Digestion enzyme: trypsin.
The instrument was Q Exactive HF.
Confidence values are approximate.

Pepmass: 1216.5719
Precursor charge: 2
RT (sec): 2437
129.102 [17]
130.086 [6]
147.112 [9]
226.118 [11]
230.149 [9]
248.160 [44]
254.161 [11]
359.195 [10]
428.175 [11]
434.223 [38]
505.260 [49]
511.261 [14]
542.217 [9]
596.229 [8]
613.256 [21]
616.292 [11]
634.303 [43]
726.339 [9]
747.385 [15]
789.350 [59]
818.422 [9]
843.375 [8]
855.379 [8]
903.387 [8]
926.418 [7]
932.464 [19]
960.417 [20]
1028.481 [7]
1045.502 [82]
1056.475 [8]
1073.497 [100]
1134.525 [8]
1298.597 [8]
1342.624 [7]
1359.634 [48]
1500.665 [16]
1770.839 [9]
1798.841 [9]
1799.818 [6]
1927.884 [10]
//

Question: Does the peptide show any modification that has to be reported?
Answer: No.

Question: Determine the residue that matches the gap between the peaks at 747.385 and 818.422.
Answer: With a residue mass of 71.037, alanine (A) matches the gap of 71.037.

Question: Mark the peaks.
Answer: 147.112 is y1+ +K | 248.160 is y2+ +T | 434.223 is y4+ +GE | 505.260 is y5+ +A | 634.303 is y6+ +E | 747.385 is y7+ +I | 818.422 is y8+ +A | 932.464 is y9+ +N | 1134.525 is y11+ +SD | 1359.634 is y13+ +PQ | 254.161 is b2+ +PR | 511.261 is b5+ +GAE | 789.350 is b7+ +YD | 903.387 is b8+ +N | 960.417 is b9+ +G | 1073.497 is b10+ +I | 1298.597 is b12+ +PQ | 1500.665 is b14+ +SD | 843.375 is b16++ +NA | 1798.841 is b17+ +I | 1927.884 is b18+ +E | 129.102 is y1-H2O+ | 130.086 is y1-NH3+ | 230.149 is y2-H2O+ | 359.195 is y3-H2O+ | 616.292 is y6-H2O+ | 1056.475 is b10-NH3+ | 1045.502 is a10+ | 1770.839 is a17+ | 226.118 is internal-PQ | 428.175 is internal-PQSD | 542.217 is internal-PQSDN | 613.256 is internal-PQSDNA

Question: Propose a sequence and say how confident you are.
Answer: PRGAEYDNGIPQSDNAIEAGETK - 99%

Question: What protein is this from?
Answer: Uncharacterized protein (Aud_006561, A0A8H3NP18, Aspergillus udagawae), residues 2 to 24; the same sequence is also encoded elsewhere (other genes: 3).

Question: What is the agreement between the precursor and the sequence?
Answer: By calculation the m/z is 1216.5699, which means an error of +1.7 ppm.

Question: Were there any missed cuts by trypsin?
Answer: Number missed: 1, directly after R2.

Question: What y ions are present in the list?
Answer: y1, y2, y4, y5, y6, y7, y8, y9, y11 and y13.